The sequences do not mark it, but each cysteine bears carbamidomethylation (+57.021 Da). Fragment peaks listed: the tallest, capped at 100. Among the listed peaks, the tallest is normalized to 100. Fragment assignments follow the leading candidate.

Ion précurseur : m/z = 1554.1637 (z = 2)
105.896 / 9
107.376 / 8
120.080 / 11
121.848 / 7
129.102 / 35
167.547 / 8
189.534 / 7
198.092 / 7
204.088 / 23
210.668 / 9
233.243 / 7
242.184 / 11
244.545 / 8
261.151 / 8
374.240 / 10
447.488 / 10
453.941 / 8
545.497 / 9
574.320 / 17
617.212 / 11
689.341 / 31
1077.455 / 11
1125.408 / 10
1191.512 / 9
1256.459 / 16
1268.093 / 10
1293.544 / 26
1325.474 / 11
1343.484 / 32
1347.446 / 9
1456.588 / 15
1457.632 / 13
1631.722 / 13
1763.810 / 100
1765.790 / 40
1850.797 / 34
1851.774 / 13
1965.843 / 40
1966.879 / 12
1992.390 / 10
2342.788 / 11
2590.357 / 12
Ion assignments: 120.080 F immonium, 261.151 y_2, 374.240 y_3, 574.320 y_5, 689.341 y_6, 1125.408 b_10-NH3, 1256.459 b_11, 1293.544 y_11, 1325.474 b_12-H2O, 1343.484 b_12, 1456.588 y_12, 1763.810 y_15
Top hit: SDFASNCCSINSPPLYCDSEIDAELKN picked at isotope +1 (0.90)
Chemical formula: C128H196N34O50S3
Monoisotopic mass: 3105.3002 Da
Cleavages seen: 8 of 26
From protein: Vitamin D-binding protein (GC, P02774)
Precursor neutral mass: 3106.313 Da (M+1 peak)
Residues whose order the peaks leave open: S1-N11, P13-L15, C17-I21, A23-E24, K26-N27

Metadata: This sample is of Homo sapiens origin. Sample details: fraction: 01. MS/MS fragmentation: HCD.